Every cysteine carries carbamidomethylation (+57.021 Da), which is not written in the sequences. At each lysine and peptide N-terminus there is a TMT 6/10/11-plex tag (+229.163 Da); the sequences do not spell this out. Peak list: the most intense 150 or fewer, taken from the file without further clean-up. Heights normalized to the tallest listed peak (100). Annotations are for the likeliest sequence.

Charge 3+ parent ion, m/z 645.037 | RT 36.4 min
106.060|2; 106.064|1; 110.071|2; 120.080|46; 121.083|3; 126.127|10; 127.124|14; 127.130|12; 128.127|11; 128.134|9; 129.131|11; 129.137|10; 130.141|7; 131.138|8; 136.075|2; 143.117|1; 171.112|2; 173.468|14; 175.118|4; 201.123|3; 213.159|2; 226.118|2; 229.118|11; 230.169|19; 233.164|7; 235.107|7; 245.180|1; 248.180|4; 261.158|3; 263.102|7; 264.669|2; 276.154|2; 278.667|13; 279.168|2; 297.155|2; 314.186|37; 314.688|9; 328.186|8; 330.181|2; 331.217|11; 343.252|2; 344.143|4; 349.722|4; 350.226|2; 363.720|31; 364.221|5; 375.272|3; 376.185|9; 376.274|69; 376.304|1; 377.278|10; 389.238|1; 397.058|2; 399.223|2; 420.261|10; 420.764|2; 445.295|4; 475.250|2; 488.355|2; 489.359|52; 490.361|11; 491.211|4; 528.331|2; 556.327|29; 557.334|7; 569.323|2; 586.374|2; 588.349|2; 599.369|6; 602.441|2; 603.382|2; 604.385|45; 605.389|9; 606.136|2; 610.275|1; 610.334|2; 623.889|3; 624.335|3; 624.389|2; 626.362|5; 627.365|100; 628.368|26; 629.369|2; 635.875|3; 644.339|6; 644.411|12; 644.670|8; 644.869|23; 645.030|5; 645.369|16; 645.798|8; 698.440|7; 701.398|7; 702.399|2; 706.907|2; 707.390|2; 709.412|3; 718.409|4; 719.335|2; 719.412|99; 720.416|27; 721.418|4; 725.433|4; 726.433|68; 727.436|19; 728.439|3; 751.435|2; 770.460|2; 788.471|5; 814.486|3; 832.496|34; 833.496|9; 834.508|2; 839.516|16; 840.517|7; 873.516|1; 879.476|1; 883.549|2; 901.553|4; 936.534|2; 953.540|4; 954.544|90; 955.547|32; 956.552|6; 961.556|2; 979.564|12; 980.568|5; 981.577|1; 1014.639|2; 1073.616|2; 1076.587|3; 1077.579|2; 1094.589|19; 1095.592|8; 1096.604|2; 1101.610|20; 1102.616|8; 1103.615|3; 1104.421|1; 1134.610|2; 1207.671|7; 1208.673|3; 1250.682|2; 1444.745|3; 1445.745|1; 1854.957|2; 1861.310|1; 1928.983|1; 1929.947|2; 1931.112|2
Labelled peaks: 376.274 is y1 +K, 489.359 is y2 +L, 245.180 is y2^2, 604.385 is y3 +D, 719.412 is y4 +N(+0.98), 832.496 is y5 +L, 979.564 is y6 +F, 1094.589 is y7 +D, 1207.671 is y8 +L, 331.217 is b1 +T, 556.327 is b3 +PQ, 627.365 is b4 +A, 726.433 is b5 +V, 839.516 is b6 +L, 954.544 is b7 +D, 1101.610 is b8 +F, 1444.745 is b11 +LN(+0.98)D, 586.374 is y3-H2O, 701.398 is y4-H2O, 814.486 is y5-H2O, 961.556 is y6-H2O, 1076.587 is y7-H2O, 610.334 is b4-NH3, 709.412 is b5-NH3, 936.534 is b7-H2O, 528.331 is a3, 599.369 is a4, 698.440 is a5, 1073.616 is a8, 143.117 is internal AV-CO, 171.112 is internal AV, 201.123 is internal LD-CO, 213.159 is internal VL, 226.118 is internal PQ, 229.118 is internal LD, 233.164 is internal FL-CO, 235.107 is internal DF-CO, 261.158 is internal FL, 263.102 is internal DF, 297.155 is internal PQA, 328.186 is internal VLD, 344.143 is internal LN(+0.98)D, 376.185 is internal LDF, 399.223 is internal AVLD, 475.250 is internal VLDF, 491.211 is internal DFLN(+0.98), 624.335 is internal PQAVLD, 120.080 is imm. F, 230.169 is whole tag, 126.127 is tag reporter, 127.124 is tag reporter, 127.130 is tag reporter, 128.127 is tag reporter, 128.134 is tag reporter, 129.131 is tag reporter, 129.137 is tag reporter, 130.141 is tag reporter, 131.138 is tag reporter, 121.083 is imm. F 13C, 377.278 is y1 13C, 490.361 is y2 13C, 557.334 is b3 13C, 605.389 is y3 13C, 628.368 is b4 13C, 629.369 is b4 13C2, 702.399 is y4-H2O 13C, 720.416 is y4 13C, 721.418 is y4 13C2, 727.436 is b5 13C, 728.439 is b5 13C2, 833.496 is y5 13C, 840.517 is b6 13C, 955.547 is b7 13C, 956.552 is b7 13C2, 980.568 is y6 13C, 981.577 is y6 13C2, 1095.592 is y7 13C, 1096.604 is y7 13C2, 1102.616 is b8 13C, 1103.615 is b8 13C2, 1208.673 is y8 13C, 1445.745 is b11 13C
First choice: TPQAVLDFLN(+0.98)DLK
Chance of being right: 99%
Formula: C83[13C]8H147N17[15N]2O26
Theoretical neutral mass: 1932.0974 Da
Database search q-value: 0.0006
Organism: Chaetomium thermophilum
Residues whose order the peaks leave open: P2-Q3

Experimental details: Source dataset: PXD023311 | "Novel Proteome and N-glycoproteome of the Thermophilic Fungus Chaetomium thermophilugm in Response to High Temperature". Sample source (organism): Thermochaetoides thermophila. Conditions of this sample: strain: CGMCC 3.17990; material: mycelium; medium: CCM medium; time: 3 days growth; temperature: 30, 50 and 55 °C mixed in one TMT set; fraction: 8. For digestion, trypsin was used. The measurements used Q Exactive Plus as the mass spectrometer and HCD for fragmentation.